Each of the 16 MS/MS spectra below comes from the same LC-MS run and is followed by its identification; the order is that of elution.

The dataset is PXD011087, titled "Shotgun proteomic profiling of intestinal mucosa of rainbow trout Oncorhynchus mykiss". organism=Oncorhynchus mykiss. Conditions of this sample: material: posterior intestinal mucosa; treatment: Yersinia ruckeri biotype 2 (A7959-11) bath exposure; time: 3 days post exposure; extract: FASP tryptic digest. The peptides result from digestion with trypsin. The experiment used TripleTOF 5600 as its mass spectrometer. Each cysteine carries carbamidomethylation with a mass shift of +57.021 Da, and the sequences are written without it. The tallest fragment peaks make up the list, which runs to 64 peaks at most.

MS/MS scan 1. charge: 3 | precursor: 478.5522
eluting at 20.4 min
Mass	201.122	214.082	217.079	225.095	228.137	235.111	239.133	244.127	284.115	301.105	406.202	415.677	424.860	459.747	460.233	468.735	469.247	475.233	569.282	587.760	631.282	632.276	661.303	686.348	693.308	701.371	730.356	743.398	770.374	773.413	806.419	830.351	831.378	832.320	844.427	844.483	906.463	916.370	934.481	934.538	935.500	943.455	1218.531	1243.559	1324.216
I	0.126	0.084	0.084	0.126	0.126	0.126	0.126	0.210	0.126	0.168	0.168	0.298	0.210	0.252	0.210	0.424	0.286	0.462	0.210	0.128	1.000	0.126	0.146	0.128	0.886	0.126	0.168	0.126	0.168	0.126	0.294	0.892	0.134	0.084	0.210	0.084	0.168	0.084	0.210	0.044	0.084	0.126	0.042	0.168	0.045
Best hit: TASGSSIHSMEGNR (confidence 90%)
Labelled peaks: y4 = 475.233 | y6 = 693.308 | y7 = 830.351 | y7^2 = 415.677 | y8 = 943.455 | y11^2 = 587.760 | y12^2 = 631.282 | y12-18 = 1243.559 | internal SI = 201.122

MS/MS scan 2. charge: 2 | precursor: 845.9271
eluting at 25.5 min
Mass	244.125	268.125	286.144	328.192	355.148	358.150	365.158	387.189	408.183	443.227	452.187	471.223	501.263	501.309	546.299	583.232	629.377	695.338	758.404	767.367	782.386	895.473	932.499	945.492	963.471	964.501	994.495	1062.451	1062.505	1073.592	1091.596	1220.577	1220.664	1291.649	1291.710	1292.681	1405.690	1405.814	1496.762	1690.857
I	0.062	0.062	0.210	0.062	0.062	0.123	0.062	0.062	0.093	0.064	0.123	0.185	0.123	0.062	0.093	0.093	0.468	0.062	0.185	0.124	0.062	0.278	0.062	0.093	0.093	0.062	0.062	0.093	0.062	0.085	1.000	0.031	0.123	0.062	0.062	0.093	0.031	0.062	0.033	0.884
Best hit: DGINAEPVHEPATGRK (confidence 90%)
Labelled peaks: y6 = 629.377 | y7 = 758.404 | y8 = 895.473 | y10 = 1091.596 | y10^2 = 546.299 | b3 = 286.144 | b5 = 471.223 | b10 = 1062.505 | y10-18 = 1073.592 | b3-18 = 268.125 | b6-17 = 583.232 | a5 = 443.227 | precursor = 1690.857

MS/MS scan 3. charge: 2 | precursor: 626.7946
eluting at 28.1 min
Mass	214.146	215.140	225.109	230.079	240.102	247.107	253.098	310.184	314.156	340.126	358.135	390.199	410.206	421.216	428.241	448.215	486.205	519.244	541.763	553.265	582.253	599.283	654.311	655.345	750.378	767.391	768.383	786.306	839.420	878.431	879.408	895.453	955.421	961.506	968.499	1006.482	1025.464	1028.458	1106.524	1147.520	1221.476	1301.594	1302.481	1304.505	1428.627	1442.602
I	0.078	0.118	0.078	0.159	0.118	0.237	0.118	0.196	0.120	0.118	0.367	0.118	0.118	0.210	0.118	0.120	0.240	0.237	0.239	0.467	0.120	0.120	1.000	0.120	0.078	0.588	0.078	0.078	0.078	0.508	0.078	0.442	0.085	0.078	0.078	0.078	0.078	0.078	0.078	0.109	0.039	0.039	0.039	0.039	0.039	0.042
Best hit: DGGQQLTDQYK (confidence 99%)
Labelled peaks: y4 = 553.265 | y5 = 654.311 | y6 = 767.391 | y7 = 895.453 | b3 = 230.079 | b4 = 358.135 | b6 = 599.283 | y3-17 = 421.216 | y6-17 = 750.378 | y7-17 = 878.431 | y8-17 = 1006.482 | b4-18 = 340.126 | b6-17 = 582.253 | internal LT = 215.140

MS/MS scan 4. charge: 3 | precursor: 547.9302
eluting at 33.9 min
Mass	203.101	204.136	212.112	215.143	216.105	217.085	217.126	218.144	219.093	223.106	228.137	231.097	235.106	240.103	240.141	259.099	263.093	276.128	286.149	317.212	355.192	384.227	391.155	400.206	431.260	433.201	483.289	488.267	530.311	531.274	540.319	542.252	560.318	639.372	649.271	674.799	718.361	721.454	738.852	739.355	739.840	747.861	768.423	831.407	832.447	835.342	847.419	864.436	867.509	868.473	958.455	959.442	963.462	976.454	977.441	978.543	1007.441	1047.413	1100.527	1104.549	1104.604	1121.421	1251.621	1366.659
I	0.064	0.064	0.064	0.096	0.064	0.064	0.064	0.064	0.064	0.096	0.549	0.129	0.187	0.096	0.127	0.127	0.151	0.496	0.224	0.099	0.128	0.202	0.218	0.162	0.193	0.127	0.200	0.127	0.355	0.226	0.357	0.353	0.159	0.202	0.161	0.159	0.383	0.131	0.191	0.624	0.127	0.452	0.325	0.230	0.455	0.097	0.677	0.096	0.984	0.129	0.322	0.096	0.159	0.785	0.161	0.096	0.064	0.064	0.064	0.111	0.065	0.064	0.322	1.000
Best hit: FQDFKEEGTENAVK (confidence 99%)
Labelled peaks: y4 = 431.260 | y7 = 718.361 | y8 = 847.419 | y9 = 976.454 | y10 = 1104.549 | y11 = 1251.621 | y12 = 1366.659 | y13^2 = 747.861 | b3 = 391.155 | y9-18 = 958.455 | y9-17 = 959.442 | y13-18^2 = 738.852 | y13-17^2 = 739.355 | b13-17^2 = 739.840 | precursor-17^3 = 542.252 | internal TE-28 = 203.101 | internal TE = 231.097

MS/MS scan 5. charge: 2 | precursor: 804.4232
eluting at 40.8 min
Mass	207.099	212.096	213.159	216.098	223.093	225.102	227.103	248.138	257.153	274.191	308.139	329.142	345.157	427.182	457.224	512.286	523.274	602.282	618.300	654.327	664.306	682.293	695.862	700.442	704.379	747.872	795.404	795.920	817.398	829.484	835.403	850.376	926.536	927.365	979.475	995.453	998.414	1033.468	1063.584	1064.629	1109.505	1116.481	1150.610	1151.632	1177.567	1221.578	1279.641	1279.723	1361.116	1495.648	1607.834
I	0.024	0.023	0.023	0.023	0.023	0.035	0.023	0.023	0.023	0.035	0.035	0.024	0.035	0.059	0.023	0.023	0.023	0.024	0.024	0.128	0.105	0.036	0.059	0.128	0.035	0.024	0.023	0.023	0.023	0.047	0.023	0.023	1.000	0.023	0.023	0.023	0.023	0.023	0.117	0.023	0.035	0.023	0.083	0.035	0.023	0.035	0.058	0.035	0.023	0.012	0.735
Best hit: LSQESHPEAELIVR (confidence 99%)
Labelled peaks: y2 = 274.191 | y6 = 700.442 | y7 = 829.484 | y8 = 926.536 | y9 = 1063.584 | y10 = 1150.610 | y11 = 1279.641 | y12^2 = 704.379 | y13^2 = 747.872 | b11 = 1221.578 | y12-17^2 = 695.862 | b6-18 = 664.306 | b11-18^2 = 602.282 | precursor-18^2 = 795.404 | precursor-17^2 = 795.920 | internal IV = 213.159 | internal SQ = 216.098 | internal PE = 227.103 | internal PEAE = 427.182

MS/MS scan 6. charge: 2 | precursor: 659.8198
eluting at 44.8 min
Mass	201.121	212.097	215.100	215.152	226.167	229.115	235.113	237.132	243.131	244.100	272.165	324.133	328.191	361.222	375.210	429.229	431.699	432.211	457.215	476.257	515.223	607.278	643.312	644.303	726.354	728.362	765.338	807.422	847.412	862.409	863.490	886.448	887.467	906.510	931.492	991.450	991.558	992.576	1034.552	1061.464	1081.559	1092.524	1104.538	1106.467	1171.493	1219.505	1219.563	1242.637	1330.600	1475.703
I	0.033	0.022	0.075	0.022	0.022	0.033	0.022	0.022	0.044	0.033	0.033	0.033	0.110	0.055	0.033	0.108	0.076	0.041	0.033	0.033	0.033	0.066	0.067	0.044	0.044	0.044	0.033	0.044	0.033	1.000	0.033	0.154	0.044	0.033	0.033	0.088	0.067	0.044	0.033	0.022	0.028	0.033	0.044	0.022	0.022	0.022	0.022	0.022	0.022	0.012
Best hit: VDLEPGLGSM[+15.9949]ER (confidence 85%)
Labelled peaks: y8 = 862.409 | y9 = 991.450 | y10 = 1104.538 | y11 = 1219.563 | b2 = 215.100 | b3 = 328.191

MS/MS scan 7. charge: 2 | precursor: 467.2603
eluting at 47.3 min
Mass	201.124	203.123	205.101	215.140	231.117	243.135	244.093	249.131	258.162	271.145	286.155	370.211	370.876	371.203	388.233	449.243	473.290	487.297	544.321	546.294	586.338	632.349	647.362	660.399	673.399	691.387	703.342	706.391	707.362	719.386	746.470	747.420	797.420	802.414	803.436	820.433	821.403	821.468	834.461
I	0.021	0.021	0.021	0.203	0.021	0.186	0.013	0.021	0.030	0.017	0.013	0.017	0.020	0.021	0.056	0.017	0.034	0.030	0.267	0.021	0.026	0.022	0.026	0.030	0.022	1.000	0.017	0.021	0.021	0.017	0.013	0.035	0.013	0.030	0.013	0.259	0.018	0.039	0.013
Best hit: IEFGVNVR (confidence 99%)
Labelled peaks: y3 = 388.233 | y4 = 487.297 | y5 = 544.321 | y6 = 691.387 | y7 = 820.433 | b2 = 243.135 | b5 = 546.294 | y3-17 = 371.203 | y7-18 = 802.414 | a2 = 215.140 | internal GVNV = 370.211

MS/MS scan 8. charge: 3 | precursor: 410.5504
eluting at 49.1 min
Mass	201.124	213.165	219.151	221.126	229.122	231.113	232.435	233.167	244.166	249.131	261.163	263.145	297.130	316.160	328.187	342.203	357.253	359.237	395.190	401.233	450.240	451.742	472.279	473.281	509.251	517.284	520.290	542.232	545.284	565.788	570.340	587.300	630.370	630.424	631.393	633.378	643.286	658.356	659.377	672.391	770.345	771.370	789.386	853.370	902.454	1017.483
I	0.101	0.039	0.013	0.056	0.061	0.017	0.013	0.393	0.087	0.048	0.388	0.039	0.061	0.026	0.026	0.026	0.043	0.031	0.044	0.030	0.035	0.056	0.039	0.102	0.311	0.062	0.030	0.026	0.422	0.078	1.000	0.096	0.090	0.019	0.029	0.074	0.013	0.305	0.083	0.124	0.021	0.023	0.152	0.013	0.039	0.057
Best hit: VIDLMAHMATK (confidence 99%)
Labelled peaks: y4 = 450.240 | y5 = 587.300 | y7 = 789.386 | y7^2 = 395.190 | y8 = 902.454 | y9 = 1017.483 | y9^2 = 509.251 | y10^2 = 565.788 | b3 = 328.187 | y7-18 = 771.370

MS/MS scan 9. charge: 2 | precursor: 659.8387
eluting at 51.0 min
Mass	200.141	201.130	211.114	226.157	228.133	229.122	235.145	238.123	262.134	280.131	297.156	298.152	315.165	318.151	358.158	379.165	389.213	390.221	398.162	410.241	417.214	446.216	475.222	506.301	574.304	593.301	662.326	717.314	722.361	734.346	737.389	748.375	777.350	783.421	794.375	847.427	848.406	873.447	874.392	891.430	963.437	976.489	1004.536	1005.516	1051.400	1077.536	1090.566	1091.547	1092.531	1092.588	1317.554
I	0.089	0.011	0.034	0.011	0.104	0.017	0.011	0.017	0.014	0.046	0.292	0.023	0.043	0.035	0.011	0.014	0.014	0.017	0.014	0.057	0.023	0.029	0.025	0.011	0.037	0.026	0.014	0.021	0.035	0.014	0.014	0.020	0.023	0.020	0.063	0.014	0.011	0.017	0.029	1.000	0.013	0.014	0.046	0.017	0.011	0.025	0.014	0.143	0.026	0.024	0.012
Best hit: NLSIPGYVANDR (confidence 99%)
Labelled peaks: y4 = 475.222 | y7 = 794.375 | y8 = 891.430 | y8^2 = 446.216 | y10 = 1091.547 | b2 = 228.133 | b3 = 315.165 | y7-17 = 777.350 | y8-17 = 874.392 | b3-18 = 297.156 | b4-18 = 410.241 | a2 = 200.141 | internal PGYV = 417.214

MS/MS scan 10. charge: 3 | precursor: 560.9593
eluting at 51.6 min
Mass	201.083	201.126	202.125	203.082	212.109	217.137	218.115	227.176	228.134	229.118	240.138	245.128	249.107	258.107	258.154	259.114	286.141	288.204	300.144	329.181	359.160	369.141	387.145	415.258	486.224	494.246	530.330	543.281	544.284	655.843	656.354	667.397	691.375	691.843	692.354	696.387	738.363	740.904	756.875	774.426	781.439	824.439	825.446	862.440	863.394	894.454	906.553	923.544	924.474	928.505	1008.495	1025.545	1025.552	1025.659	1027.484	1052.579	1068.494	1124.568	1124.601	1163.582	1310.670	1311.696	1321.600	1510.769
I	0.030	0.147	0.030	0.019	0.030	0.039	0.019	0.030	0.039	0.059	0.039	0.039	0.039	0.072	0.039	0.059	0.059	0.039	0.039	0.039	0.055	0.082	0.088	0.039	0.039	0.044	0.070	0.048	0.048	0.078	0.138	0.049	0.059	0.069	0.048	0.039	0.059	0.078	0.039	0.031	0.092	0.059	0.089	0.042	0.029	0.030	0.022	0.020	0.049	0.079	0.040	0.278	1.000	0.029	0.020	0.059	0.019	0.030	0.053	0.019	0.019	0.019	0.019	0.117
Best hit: AVEAGEVPFNHEILR (confidence 99%)
Labelled peaks: y2 = 288.204 | y4 = 530.330 | y5 = 667.397 | y6 = 781.439 | y7 = 928.505 | y8 = 1025.552 | y9 = 1124.601 | y11 = 1310.670 | y11^2 = 655.843 | y12^2 = 691.375 | y13 = 1510.769 | internal EAG = 258.107 | internal GEV = 286.141 | internal PFNHEI = 738.363

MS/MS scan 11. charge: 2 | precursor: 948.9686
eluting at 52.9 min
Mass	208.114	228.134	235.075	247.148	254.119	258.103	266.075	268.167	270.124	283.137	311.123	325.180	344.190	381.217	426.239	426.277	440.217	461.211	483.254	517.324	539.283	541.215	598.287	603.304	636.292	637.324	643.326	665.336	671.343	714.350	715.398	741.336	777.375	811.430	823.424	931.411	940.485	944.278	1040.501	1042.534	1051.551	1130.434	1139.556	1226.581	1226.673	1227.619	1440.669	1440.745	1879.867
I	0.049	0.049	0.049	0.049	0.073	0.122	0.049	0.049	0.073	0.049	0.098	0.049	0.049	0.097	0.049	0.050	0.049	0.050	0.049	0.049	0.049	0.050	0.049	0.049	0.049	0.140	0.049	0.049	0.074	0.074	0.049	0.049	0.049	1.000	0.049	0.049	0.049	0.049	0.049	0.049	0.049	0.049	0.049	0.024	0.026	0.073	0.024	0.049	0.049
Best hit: QAAGETLSVNDPPDVLDR (confidence 90%)
Labelled peaks: y7 = 811.430 | y9 = 1040.501 | y10 = 1139.556 | y11 = 1226.581 | y13 = 1440.745 | b7 = 671.343 | b6-17 = 541.215 | b8-17 = 741.336

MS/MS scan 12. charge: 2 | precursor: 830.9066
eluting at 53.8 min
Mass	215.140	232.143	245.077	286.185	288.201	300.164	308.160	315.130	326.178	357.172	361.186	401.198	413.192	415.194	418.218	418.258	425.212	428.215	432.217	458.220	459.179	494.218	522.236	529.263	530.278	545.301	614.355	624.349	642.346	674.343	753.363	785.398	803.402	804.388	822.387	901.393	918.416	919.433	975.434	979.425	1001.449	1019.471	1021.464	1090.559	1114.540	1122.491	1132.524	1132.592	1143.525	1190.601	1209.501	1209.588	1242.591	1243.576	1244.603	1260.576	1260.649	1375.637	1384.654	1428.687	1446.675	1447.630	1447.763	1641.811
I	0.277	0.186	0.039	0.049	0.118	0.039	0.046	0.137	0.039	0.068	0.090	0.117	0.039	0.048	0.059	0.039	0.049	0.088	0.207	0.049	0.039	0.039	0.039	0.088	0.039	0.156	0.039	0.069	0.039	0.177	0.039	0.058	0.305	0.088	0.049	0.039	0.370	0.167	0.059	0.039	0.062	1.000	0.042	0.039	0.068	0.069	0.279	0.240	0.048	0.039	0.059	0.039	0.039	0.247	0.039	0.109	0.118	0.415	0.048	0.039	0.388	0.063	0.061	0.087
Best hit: TLADQLTDEELAEGR (confidence 99%)
Labelled peaks: y2 = 232.143 | y3 = 361.186 | y4 = 432.217 | y5 = 545.301 | y6 = 674.343 | y7 = 803.402 | y8 = 918.416 | y9 = 1019.471 | y12 = 1375.637 | y13 = 1446.675 | b2 = 215.140 | b4 = 401.198 | b5 = 529.263 | b6 = 642.346 | y4-17 = 415.194 | y8-17 = 901.393 | y9-18 = 1001.449 | y10-18 = 1114.540 | y11-18 = 1242.591 | y11-17 = 1243.576 | y13-18 = 1428.687 | a6 = 614.355 | precursor-17^2 = 822.387 | internal DE = 245.077 | internal ADQ = 315.130 | internal LADQ = 428.215

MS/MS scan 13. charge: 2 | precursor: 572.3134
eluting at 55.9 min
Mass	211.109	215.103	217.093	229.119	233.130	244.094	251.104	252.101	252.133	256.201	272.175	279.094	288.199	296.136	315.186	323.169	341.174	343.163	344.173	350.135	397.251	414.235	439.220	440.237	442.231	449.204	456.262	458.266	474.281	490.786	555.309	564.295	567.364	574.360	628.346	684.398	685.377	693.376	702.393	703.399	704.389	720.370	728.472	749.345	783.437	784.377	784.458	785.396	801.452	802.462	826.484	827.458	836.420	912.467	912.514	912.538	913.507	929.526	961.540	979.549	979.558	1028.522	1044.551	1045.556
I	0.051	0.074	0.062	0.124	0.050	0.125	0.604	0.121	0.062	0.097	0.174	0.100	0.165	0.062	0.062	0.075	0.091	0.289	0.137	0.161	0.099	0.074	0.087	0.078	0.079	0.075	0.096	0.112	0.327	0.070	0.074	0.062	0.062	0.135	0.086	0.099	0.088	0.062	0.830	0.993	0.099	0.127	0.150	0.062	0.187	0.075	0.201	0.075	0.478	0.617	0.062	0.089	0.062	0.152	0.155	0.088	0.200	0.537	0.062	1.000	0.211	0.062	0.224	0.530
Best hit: VDQVEVWIR (confidence 99%)
Labelled peaks: y2 = 288.199 | y3 = 474.281 | y5 = 702.393 | y6 = 801.452 | y7 = 929.526 | y8 = 1044.551 | b2 = 215.103 | b3 = 343.163 | b4 = 442.231 | y5-17 = 685.377 | y6-18 = 783.437 | y7-18^2 = 456.262 | a4 = 414.235

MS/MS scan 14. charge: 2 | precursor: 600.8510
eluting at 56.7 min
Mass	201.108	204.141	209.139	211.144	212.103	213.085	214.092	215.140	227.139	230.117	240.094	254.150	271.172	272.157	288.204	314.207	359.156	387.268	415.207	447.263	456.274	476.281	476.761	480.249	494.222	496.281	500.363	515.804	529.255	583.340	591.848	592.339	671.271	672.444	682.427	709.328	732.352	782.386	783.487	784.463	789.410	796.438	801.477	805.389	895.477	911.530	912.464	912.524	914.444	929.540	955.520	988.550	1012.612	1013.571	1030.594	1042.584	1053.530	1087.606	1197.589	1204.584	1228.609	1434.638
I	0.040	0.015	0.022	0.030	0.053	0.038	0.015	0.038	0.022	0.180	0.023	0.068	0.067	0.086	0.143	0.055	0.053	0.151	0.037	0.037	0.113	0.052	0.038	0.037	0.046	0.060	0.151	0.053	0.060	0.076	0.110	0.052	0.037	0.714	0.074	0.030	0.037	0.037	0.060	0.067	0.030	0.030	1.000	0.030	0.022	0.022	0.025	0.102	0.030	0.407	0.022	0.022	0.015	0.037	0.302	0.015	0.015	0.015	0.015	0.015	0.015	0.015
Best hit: GLTQEATLVLR (confidence 99%)
Labelled peaks: y2 = 288.204 | y3 = 387.268 | y4 = 500.363 | y6 = 672.444 | y7 = 801.477 | y8 = 929.540 | y9 = 1030.594 | y9^2 = 515.804 | b3 = 272.157 | b5 = 529.255 | y2-17 = 271.172 | y7-18 = 783.487 | y7-17 = 784.463 | y8-18 = 911.530 | y8-17 = 912.524 | y8-18^2 = 456.274 | y9-17 = 1013.571 | b3-18 = 254.150 | b9-18 = 895.477 | precursor-18^2 = 591.848 | precursor-17^2 = 592.339 | internal LT = 215.140 | internal TLV = 314.207 | internal TQE = 359.156

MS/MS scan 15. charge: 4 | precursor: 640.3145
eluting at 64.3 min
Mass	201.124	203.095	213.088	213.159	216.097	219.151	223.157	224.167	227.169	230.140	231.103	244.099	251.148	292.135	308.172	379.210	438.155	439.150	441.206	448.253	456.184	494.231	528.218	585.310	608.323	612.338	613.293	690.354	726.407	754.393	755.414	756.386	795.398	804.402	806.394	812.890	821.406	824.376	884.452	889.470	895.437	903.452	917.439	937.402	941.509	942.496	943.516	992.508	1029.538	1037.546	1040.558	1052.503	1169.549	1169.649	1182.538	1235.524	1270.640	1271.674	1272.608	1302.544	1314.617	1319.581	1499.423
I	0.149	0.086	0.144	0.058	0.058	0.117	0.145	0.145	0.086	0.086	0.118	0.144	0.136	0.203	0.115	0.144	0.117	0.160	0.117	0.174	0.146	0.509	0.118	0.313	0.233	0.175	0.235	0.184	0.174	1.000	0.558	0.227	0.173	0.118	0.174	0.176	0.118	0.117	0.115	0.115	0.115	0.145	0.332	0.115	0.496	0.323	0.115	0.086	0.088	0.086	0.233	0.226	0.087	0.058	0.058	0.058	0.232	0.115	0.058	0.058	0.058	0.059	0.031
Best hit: HIDGAFIYQNETEVGEGIHAMVK (confidence 90%)
Labelled peaks: y4 = 448.253 | y5 = 585.310 | y7 = 755.414 | y8 = 884.452 | y10 = 1040.558 | y12 = 1270.640 | y15^2 = 821.406 | b2 = 251.148 | b5 = 494.231 | b7 = 754.393 | b8 = 917.439 | y15-17^2 = 812.890 | b4-18^2 = 203.095 | a2 = 223.157

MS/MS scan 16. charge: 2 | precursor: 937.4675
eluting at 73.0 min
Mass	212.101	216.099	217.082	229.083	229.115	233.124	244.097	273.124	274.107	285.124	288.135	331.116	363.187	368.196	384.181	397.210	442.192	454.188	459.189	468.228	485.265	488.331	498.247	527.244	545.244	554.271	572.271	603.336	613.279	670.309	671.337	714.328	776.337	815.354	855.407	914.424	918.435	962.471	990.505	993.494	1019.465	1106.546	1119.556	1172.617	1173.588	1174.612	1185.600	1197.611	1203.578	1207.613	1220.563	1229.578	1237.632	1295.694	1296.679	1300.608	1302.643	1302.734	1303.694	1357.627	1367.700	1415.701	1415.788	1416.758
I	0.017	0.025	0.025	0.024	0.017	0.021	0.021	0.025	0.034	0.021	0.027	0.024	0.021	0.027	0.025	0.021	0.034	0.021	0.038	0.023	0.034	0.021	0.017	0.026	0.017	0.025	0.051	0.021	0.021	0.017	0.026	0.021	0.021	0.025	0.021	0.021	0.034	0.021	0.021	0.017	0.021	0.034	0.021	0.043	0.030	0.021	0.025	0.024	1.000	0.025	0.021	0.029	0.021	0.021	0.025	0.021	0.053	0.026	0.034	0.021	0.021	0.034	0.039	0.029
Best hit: DASGQLVPTSWEDVLTR (confidence 85%)
Labelled peaks: y5 = 603.336 | y9 = 1106.546 | y10 = 1203.578 | b3 = 274.107 | b5 = 459.189 | b6 = 572.271 | b7 = 671.337 | y10-18 = 1185.600 | internal ASG = 216.099